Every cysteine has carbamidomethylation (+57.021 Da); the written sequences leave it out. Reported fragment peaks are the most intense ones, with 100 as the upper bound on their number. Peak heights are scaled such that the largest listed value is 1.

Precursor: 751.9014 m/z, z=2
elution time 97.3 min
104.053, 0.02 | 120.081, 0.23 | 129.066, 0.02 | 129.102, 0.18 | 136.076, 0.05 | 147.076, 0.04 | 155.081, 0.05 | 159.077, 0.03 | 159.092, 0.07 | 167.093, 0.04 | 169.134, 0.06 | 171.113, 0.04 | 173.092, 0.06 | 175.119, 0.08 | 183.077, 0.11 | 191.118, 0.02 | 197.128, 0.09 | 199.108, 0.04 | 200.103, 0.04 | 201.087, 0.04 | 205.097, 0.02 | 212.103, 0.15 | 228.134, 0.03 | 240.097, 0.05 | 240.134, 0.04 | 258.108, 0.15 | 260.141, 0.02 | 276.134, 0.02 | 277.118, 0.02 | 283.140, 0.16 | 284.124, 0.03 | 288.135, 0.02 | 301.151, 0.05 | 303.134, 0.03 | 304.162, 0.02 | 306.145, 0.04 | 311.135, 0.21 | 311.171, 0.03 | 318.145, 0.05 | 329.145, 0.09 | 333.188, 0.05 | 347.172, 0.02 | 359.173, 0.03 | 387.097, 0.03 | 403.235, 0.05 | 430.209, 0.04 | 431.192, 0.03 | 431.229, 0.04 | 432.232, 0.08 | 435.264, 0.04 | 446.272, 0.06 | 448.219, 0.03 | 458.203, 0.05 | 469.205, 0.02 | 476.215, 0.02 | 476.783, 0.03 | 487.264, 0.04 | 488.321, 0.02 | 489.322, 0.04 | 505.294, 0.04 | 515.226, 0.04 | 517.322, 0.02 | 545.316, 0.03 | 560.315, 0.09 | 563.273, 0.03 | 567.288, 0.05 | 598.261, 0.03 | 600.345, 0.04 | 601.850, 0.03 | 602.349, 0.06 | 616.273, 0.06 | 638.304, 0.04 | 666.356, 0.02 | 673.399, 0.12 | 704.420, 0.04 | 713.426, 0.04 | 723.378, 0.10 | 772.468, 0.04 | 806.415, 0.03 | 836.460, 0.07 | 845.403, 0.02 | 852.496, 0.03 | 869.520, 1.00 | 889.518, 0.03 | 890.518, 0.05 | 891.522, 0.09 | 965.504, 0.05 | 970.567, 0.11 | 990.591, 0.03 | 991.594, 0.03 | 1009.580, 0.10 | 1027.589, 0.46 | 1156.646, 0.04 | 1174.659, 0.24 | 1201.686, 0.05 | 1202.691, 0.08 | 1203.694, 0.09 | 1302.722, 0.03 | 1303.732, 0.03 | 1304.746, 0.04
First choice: EAGAFGTPVINLGTR
Conf.: almost certain, 99%
PTMs: none; Elemental formula: C66H107N19O21; Mass error: -0.4 ppm; Explained intensity: 62%; Bond coverage: 12 of 14; Organism: Dicentrarchus labrax; Measured neutral mass: 1501.788 Da
Assigned peaks:
175.119,y1
333.188,y3
446.272,y4
560.315,y5
673.399,y6
772.468,y7
869.520,y8
435.264,y8++
970.567,y9
1027.589,y10
1174.659,y11
1302.722,y13
201.087,b2
258.108,b3
329.145,b4
476.215,b5
852.496,y8-NH3
476.783,y9-H2O++
1009.580,y10-H2O
505.294,y10-H2O++
1156.646,y11-H2O
183.077,b2-H2O
240.097,b3-H2O
311.135,b4-H2O
458.203,b5-H2O
515.226,b6-H2O
616.273,b7-H2O
173.092,a2
301.151,a4
448.219,a5
129.066,internal-AG
159.077,internal-GT
169.134,internal-PV-CO
171.113,internal-LG
197.128,internal-PV
199.108,internal-TP
200.103,internal-AGA
205.097,internal-FG
228.134,internal-IN
276.134,internal-GAF
288.135,internal-FGT-H2O
306.145,internal-FGT
347.172,internal-AGAF
120.081,immonium F
1303.732,y13 isotope
1304.746,y13 2nd isotope

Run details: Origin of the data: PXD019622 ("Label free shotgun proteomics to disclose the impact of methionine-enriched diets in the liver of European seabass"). Organism of origin: Dicentrarchus labrax. Recorded for this sample: material: liver; time: 85 days of feeding. The proteins underwent trypsin digestion. Instrument for these spectra: Q Exactive.